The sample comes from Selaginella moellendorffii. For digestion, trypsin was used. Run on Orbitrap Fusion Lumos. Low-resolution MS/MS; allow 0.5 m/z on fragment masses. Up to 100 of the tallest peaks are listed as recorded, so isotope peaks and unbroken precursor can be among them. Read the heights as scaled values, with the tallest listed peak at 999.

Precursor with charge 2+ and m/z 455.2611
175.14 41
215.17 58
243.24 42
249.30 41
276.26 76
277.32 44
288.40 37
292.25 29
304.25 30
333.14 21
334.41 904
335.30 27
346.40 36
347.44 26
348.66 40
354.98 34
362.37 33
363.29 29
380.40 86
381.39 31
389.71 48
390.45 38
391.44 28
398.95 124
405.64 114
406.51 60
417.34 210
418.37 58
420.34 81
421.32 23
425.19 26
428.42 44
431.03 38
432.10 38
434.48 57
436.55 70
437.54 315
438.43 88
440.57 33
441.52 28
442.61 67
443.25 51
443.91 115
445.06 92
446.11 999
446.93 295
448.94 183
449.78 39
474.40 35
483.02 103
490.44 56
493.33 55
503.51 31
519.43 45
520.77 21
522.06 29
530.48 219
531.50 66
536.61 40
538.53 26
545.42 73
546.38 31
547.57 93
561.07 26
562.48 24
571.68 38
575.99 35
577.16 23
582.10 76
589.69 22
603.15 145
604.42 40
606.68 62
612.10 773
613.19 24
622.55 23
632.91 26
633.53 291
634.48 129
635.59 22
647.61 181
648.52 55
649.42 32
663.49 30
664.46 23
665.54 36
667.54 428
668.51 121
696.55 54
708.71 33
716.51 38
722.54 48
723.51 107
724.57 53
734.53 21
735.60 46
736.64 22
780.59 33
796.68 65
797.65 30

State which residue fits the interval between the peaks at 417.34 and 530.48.
Gap of 113.14 observed, consistent with residue mass 113.08 for leucine or isoleucine (L/I).

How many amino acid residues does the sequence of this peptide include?
7 residues long.

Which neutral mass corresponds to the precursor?
The value is 908.508 Da, the product of (m/z − 1.00728) and 2.

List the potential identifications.
IEHLLER
Estimated confidence: near certain, 98%

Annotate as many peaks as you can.
446.11 [precursor-H2O++], 334.41 [y5++], 667.54 [y5+], 530.48 [y4+], 417.34 [y3+], 398.95 [y6++], 668.51 [y5+ iso1], 380.40 [b3+], 531.50 [y4+ iso1], 418.37 [y3+ iso1], 493.33 [b4+], 735.60 [b6+], 243.24 [b2+], 362.37 [b3-H2O+], 381.39 [b3+ iso1], 304.25 [y2+], 736.64 [b6+ iso1]

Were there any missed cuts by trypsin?
Count: 0.

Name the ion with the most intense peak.
The peak at m/z 446.11 is precursor-H2O++: the whole peptide after loss of water.

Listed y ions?
y2, y3, y4, y5 and y6.

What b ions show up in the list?
b2, b3, b4 and b6.